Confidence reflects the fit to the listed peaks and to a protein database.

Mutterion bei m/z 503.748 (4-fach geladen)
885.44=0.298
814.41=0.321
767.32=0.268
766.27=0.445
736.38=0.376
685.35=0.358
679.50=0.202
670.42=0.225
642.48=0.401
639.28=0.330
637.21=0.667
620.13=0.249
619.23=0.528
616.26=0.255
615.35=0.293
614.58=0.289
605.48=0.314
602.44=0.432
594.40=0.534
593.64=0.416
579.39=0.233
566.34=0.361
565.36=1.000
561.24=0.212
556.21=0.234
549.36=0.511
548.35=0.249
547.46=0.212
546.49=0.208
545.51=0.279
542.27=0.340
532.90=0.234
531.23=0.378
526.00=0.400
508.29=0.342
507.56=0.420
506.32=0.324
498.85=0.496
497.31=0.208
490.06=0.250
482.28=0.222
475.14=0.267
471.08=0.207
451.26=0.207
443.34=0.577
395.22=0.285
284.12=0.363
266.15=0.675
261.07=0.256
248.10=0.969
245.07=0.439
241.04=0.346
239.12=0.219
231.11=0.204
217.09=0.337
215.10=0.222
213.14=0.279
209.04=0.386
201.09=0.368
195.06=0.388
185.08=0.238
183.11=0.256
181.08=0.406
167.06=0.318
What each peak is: 231.11 a2, 284.12 y2, 395.22 y3-18, 507.56 y8^2, 549.36 y4, 565.36 y9^2, 670.42 y11-18^2, 679.50 y11^2, 685.35 y5, 814.41 y6, 885.44 y7
ID: EEEK[Label:13C(6)15N(2)]MEVDEAEK[Label:13C(6)15N(2)]K[Label:13C(6)15N(2)]EEK[Label:13C(6)15N(2)]
Reliability: 0.99
Alternative assignments: none found
Molecular formula: C57[13C]24H134N12[15N]8O35S
Matched intensity: 19%
Protein: 26S proteasome non-ATPase regulatory subunit 1 (PSMD1, Q99460)
Location: 850-865
Species: Homo sapiens
Residues the ladder does not order: E1-M5, E6-V7, K13-E14, E15-K16

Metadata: Sample: Homo sapiens. Measured on Orbitrap Fusion. MS2 resolution: low (0.5 m/z tolerance).